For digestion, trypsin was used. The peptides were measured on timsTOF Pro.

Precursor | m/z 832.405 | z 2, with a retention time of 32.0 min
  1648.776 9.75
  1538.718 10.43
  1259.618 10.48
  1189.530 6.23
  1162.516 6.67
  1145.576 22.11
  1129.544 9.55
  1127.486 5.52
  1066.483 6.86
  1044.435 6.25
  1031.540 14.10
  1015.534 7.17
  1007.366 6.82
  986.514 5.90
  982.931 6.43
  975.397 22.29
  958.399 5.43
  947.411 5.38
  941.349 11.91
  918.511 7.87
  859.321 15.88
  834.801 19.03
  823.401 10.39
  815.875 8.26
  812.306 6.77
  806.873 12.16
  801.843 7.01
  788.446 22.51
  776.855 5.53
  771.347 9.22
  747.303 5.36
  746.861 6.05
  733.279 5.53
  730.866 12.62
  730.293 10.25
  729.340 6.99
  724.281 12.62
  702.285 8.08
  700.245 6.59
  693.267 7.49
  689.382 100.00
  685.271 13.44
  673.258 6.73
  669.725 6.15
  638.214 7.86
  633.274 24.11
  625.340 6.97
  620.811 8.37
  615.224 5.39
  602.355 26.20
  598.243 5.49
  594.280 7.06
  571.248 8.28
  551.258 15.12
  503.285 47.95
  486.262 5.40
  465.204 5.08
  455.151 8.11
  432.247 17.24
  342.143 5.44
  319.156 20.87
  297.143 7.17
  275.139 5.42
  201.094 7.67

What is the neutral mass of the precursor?
1662.795 Da, i.e. (m/z − 1.00728) × 2.

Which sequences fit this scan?
GFAENNNEVSVALDGK
How sure: 0.99

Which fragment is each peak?
319.156  y3
432.247  y4
503.285  y5
602.355  y6
689.382  y7
788.446  y8
1031.540  y10
1145.576  y11
1259.618  y12
633.274  b6
747.303  b7
486.262  y5-NH3
730.293  b7-NH3
859.321  b8-NH3
958.399  b9-NH3
1044.435  b10-H2O
823.401  precursor-H2O++